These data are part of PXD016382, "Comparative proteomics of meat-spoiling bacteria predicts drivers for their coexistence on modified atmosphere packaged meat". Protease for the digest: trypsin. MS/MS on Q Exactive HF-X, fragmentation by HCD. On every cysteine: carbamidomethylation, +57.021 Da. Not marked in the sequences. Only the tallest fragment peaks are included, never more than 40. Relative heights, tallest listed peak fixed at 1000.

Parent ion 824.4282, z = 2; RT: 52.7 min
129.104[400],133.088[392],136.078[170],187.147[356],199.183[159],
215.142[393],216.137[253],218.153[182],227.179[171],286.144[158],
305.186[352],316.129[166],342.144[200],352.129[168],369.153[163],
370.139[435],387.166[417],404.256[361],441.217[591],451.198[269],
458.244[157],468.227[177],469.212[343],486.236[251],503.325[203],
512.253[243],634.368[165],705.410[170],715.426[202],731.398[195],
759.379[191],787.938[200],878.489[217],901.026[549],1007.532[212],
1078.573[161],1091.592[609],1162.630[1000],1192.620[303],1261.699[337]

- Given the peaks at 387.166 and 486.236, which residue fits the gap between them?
  Delta = 99.070; match: valine (V) (residue mass 99.068).

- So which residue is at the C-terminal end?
  The residue is alanine (A).

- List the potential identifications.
  * GSGNAVAGETVAMVVSKA (confidence 0.90)

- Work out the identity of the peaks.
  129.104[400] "unassigned",133.088[392] "unassigned",136.078[170] "unassigned",187.147[356] "unassigned",199.183[159] "unassigned",
215.142[393] "unassigned",216.137[253] "internal SK",218.153[182] "y_2",227.179[171] "unassigned",286.144[158] "unassigned",
305.186[352] "y_3",316.129[166] "b_4",342.144[200] "unassigned",352.129[168] "unassigned",369.153[163] "b_5-H2O",
370.139[435] "b_5-NH3",387.166[417] "b_5",404.256[361] "y_4",441.217[591] "unassigned",451.198[269] "unassigned",
458.244[157] "a_6",468.227[177] "b_6-H2O",469.212[343] "b_6-NH3",486.236[251] "b_6",503.325[203] "y_5",
512.253[243] "unassigned",634.368[165] "y_6",705.410[170] "y_7",715.426[202] "unassigned",731.398[195] "unassigned",
759.379[191] "unassigned",787.938[200] "unassigned",878.489[217] "unassigned",901.026[549] "unassigned",1007.532[212] "unassigned",
1078.573[161] "unassigned",1091.592[609] "y_11",1162.630[1000] "y_12",1192.620[303] "unassigned",1261.699[337] "y_13"
Probably co-isolated: TILQNAEYGLEIQR, charge 2, m/z 824.45; its peaks: b_2 215.142, y_7 878.489, y_8 1007.532, y_9 1078.573, y_10 1192.620